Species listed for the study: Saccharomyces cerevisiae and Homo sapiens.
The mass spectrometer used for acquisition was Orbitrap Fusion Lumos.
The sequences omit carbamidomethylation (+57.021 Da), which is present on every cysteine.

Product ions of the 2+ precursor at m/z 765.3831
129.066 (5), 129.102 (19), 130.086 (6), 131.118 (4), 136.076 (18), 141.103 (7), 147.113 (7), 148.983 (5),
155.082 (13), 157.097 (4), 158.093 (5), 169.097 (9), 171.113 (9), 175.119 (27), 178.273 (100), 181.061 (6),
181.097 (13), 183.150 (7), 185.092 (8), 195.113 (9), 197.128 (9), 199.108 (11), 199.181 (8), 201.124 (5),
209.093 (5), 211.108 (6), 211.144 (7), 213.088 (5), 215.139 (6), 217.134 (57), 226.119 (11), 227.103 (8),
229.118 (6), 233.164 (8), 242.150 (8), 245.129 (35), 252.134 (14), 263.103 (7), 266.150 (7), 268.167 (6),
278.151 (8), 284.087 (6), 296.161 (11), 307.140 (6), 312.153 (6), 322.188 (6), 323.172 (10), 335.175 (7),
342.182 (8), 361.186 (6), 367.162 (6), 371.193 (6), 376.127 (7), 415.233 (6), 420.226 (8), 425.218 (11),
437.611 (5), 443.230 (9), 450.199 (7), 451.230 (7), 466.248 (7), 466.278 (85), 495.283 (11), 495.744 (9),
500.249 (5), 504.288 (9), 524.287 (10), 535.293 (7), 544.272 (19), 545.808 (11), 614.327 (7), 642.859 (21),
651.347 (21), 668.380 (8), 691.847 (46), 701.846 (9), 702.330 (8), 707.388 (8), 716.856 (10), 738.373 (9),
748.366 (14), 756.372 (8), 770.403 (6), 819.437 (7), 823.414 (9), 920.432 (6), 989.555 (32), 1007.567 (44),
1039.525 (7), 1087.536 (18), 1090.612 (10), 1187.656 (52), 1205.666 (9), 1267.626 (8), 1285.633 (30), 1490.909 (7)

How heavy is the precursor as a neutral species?
The m/z less the proton mass (1.00728), all multiplied by 2, is 1528.752 Da.

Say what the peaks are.
  175.12 y1
  466.28 y4
  495.74 y8 2+
  1087.54 y9
  544.27 y9 2+
  1285.63 y11
  691.85 y12 2+
  245.13 b2
  342.18 b3
  443.23 b4
  158.09 y1-NH3
  989.56 y9-H3PO4
  495.28 y9-H3PO4 2+
  1090.61 y10-H3PO4
  545.81 y10-H3PO4 2+
  1187.66 y11-H3PO4
  1267.63 y11-H2O
  642.86 y12-H3PO4 2+
  425.22 b4-H2O
  217.13 a2
  415.23 a4
  756.37 parent-H2O 2+
  171.11 internal-PT-CO
  181.10 internal-PT-H2O
  183.15 internal-PL-CO
  195.11 internal-PP
  199.11 internal-PT
  211.14 internal-PL
  278.15 internal-PPT-H2O
  296.16 internal-PPT

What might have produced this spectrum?
FPPTPPLFS[Phospho]PPPR
Match probability: 99%
Close rivals: none in contention

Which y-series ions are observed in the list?
y1, y4, y8, y9, y11 and y12.

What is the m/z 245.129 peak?
Peak at m/z 245.129, assigned b2: the first 2 residues (FP), charge 1+.

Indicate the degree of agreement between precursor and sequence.
Theory gives m/z 765.3813; the error is then +2.4 ppm.